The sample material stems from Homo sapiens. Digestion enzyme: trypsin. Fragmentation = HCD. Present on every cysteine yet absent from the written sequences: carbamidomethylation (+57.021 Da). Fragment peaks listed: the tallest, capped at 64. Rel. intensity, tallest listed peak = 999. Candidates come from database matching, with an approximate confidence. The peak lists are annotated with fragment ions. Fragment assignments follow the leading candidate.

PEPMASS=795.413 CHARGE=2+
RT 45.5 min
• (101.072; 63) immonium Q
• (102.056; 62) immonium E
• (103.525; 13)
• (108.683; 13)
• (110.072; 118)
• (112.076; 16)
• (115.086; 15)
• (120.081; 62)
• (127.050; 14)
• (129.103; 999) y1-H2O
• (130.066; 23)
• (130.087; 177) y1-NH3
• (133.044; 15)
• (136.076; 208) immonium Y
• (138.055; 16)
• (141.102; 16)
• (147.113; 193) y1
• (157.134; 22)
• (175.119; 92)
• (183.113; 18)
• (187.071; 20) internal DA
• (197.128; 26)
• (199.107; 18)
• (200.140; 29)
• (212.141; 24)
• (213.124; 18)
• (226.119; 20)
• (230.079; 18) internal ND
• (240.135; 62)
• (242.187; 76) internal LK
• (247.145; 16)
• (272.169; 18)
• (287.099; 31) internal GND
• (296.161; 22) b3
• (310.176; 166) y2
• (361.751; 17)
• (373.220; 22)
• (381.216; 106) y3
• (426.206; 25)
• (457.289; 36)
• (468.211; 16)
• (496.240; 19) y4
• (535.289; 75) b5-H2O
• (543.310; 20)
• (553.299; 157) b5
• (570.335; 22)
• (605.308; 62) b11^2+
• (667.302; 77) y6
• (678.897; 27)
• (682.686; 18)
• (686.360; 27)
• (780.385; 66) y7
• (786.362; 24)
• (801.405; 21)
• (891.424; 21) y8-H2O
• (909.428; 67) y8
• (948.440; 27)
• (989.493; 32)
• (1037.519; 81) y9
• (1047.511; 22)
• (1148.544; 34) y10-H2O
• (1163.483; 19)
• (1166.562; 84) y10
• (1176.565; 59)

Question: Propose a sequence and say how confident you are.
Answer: [Gln->pyro-Glu]-QALKEKELGNDAYK (confidence 0.99)

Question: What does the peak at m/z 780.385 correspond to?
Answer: It is y7 at m/z 780.385: the last 7 residues (LGNDAYK), charge 1+.

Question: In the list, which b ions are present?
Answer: b3, b5 and b11.

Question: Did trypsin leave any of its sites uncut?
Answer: The sequence shows 2: after K4 and K6.